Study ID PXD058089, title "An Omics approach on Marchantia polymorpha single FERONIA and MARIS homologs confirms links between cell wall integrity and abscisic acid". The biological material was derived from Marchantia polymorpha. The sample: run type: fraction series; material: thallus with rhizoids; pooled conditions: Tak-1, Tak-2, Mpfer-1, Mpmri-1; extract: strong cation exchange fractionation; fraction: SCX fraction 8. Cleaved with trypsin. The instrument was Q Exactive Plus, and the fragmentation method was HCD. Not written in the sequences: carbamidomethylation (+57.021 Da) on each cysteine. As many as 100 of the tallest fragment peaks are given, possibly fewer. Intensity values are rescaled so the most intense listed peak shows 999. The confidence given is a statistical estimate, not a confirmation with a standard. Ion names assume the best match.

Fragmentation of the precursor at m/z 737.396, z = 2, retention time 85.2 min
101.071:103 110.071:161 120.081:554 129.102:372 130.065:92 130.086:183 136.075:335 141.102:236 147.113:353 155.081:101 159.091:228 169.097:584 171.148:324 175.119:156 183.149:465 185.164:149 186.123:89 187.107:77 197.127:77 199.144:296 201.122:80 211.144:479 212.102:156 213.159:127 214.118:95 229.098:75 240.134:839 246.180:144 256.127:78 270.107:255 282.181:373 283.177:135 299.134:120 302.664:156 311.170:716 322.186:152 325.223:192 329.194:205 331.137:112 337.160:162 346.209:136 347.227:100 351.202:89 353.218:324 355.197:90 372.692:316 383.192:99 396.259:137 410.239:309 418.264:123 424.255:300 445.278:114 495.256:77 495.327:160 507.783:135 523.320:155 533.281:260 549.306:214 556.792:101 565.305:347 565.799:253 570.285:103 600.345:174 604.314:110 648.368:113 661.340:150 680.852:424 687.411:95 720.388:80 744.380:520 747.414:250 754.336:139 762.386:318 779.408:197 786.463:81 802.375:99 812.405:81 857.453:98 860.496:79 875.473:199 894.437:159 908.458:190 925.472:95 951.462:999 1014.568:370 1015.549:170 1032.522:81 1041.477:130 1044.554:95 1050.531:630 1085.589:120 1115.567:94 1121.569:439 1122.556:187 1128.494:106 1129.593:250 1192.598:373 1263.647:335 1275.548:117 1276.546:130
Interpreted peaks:
y1 +K	147.113
y2 +V	246.180
y3 +T	347.227
y4 +A	418.264
y5 +M	549.306
y6 +V	648.368
y7 +M	779.408
y8 +D	894.437
y9 +G	951.462
y10 +V	1050.531
y11 +A	1121.569
y12 +A	1192.598
y13 +A	1263.647
y14^2 +P	680.852
b2 +LP	211.144
b3 +A	282.181
b4 +A	353.218
b5 +A	424.255
b6 +V	523.320
b10	925.472
y1-H2O	129.102
y1-NH3	130.086
y7-NH3	762.386
y10-H2O	1032.522
a2	183.149
a4	325.223
a5	396.259
a6	495.327
internal AAA	214.118
internal PAA	240.134
internal PAAA	311.170
internal PAAAV	410.239
Possible identities:
#1 LPAAAVGDMVMATVK [confident, 99%]
Modifications: none; Molecular formula: C64H112N16O19S2; Calculated mass: 1472.7731 Da; Bond coverage: 14 of 14; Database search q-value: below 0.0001